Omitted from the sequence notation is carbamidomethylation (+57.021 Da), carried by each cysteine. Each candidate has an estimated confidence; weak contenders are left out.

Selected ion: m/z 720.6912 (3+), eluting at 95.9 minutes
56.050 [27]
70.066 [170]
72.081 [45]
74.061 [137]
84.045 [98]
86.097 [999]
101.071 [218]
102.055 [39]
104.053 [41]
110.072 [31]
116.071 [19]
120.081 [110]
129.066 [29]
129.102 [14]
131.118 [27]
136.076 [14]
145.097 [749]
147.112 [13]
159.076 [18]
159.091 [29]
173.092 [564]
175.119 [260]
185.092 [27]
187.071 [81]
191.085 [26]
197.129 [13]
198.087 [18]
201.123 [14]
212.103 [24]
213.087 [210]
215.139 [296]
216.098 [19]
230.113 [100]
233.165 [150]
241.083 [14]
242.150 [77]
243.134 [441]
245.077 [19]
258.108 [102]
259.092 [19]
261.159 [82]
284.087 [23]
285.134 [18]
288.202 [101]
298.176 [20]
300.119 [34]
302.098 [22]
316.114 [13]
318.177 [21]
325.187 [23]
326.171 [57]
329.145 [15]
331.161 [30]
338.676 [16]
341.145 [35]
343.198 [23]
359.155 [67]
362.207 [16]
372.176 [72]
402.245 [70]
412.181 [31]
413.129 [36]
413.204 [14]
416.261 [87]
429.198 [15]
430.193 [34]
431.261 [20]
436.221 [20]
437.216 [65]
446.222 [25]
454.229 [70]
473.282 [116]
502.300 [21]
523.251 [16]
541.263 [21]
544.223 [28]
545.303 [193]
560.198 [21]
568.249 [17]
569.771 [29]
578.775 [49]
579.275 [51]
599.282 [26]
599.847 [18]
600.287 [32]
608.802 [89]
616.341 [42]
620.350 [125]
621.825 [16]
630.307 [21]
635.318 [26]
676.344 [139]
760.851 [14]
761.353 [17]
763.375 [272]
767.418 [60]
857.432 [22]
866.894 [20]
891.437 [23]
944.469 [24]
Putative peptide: IFTMHGGLSPDLQSMEQIR (confident, 99%)
PTMs: none
Formula: C93H150N26O29S2
Calculated monoisotopic mass: 2159.0503 Da
Error: +0.7 ppm
Explained intensity: 48%
Observed mass: 2159.052 Da
Order taken from the database: I1-F2, M4-H5, G6-L8, P10-D11
Annotated peaks: {"imm(P)": 70.066, "imm(T)": 74.061, "imm(E-H2O)": 84.045, "imm(L/I)": 86.097, "imm(Q)": 101.071, "imm(E)": 102.055, "imm(M)": 104.053, "imm(H)": 110.072, "imm(F)": 120.081, "y1+": 175.119, "a2+": 233.165, "b2+": 261.159, "y2+": 288.202, "int LSP": 298.176, "int SPD": 300.119, "int PDL": 326.171, "y5++": 338.676, "b3+": 362.207, "int LSPD": 413.204, "y3+": 416.261, "y7-H2O++": 437.216, "y7++": 446.222, "int PDLQ": 454.229, "int PDLQS": 541.263, "y4+": 545.303, "b11-H2O++": 569.771, "b11++": 578.775, "b11++ 13C": 579.275, "y10-NH3++": 600.287, "y10++": 608.802, "b5+": 630.307, "b12++": 635.318, "y5+": 676.344, "y6+": 763.375, "b8+": 857.432, "y7+": 891.437, "b9+": 944.469}
Probably co-isolated: LEEGDEFFANLR, charge 2, m/z 720.34; its peaks: b2+ 243.134, b3+ 372.176, y3+ 402.245, b4+ 429.198, y4+ 473.282, b5+ 544.223, y5+ 620.350, y6+ 767.418

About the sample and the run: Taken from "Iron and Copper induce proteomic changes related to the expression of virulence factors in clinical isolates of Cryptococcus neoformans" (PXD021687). The sample was obtained from Cryptococcus neoformans VNI. Sample details: strain: clinical isolate 2807 (VNI); material: cytoplasmic protein extract of yeast cells; medium: minimal medium. The proteins were cleaved with trypsin. The mass spectrometer used for acquisition was Q Exactive HF.